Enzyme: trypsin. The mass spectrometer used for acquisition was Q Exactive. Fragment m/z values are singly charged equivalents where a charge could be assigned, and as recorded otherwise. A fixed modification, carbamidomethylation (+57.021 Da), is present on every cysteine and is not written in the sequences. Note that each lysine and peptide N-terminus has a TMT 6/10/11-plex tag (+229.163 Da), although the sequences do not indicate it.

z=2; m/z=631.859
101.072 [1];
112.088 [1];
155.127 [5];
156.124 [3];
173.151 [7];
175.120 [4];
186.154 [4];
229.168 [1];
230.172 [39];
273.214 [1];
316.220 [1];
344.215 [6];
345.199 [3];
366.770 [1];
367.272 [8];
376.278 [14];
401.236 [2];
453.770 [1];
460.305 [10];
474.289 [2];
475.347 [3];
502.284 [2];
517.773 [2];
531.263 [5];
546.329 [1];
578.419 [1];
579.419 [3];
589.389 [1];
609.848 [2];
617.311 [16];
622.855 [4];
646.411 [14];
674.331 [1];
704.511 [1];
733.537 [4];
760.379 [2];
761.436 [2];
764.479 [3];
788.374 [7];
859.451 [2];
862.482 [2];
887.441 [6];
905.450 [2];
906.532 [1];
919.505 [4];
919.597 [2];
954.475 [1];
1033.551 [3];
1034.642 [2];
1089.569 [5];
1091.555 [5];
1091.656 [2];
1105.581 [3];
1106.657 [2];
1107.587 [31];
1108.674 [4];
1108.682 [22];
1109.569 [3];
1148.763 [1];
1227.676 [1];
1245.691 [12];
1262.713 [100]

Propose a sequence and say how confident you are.
1) NGTDGNVK | 0.99

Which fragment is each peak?
230.17	cleaved tag
316.22	a1
344.22	b1
376.28	y1
401.24	b2
474.29	a3
475.35	y2
502.28	b3
589.39	y3
617.31	b4
622.86	precursor-H2O 2+
646.41	y4
674.33	b5
760.38	a6
761.44	y5
788.37	b6
859.45	a7
862.48	y6
887.44	b7
919.51	y7
1262.71	precursor